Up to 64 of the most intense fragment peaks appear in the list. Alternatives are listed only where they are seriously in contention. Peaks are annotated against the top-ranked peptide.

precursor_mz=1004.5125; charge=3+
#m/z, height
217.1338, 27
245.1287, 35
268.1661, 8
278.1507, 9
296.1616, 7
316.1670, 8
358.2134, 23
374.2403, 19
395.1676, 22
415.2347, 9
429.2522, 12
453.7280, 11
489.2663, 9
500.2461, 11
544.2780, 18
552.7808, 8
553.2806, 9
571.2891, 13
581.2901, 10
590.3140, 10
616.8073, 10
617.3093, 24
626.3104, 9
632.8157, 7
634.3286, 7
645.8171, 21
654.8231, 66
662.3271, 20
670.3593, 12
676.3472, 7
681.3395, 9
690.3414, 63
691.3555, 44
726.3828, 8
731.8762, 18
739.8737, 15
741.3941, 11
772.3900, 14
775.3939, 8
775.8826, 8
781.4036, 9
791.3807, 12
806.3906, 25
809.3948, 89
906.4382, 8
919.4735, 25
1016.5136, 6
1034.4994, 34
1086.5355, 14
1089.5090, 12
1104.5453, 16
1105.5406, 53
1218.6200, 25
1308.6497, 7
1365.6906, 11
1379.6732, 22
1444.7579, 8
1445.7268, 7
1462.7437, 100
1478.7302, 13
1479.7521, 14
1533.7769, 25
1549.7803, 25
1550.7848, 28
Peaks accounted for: 374.2403 = y4; 489.2663 = y5 +D; 590.3140 = y6 +T; 691.3555 = y7 +T; 806.3906 = y8 +D; 919.4735 = y9 +L; 1034.4994 = y10 +D; 1105.5406 = y11 +A; 1218.6200 = y12 +L; 1365.6906 = y13 +F; 1462.7437 = y14 +P; 731.8762 = y14^2; 1533.7769 = y15 +A; 395.1676 = b3 +EAH(+57.02); 662.3271 = b6 +PGL; 809.3948 = b7 +F; 906.4382 = b8 +P; 453.7280 = b8^2; 1104.5453 = b10 +PT; 552.7808 = b10^2; 626.3104 = b11^2 +F; 1308.6497 = b12 +G; 654.8231 = b12^2; 1379.6732 = b13 +A; 690.3414 = b13^2; 1478.7302 = b14 +V; 739.8737 = b14^2; 1549.7803 = b15 +A; 775.3939 = b15^2; 1445.7268 = y14-NH3; 791.3807 = b7-H2O; 1086.5355 = b10-H2O; 617.3093 = b11-H2O^2; 645.8171 = b12-H2O^2; 681.3395 = b13-H2O^2; 634.3286 = a6; 781.4036 = a7; 217.1338 = int(FP-CO); 245.1287 = int(FP); 268.1661 = int(PGL); 278.1507 = int(PPT-H2O); 296.1616 = int(PPT); 316.1670 = int(APF); 358.2134 = int(LFP); 415.2347 = int(PGLF); 429.2522 = int(APFL); 544.2780 = int(PFLAD); 571.2891 = int(PPTFGA); 553.2806 = b10^2+i; 1550.7848 = b15+i
Candidate sequences:
1. EAH(+57.02)PGLFPPTFGAVAPFLADLDTTDGLGK | possible
2. (+57.02)-EAHPGLFPPTFGAVAPFLADLDTTDGLGK | unlikely
The doubt is over which residue is modified.

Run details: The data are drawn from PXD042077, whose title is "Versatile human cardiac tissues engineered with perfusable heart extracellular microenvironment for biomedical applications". Material from Sus scrofa domesticus was analysed. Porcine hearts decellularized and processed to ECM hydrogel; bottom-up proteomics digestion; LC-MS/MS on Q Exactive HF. Experimental condition: material: decellularized heart extracellular matrix hydrogel. The enzyme used for digestion was trypsin. MS instrument: Q Exactive HF | fragmentation: HCD.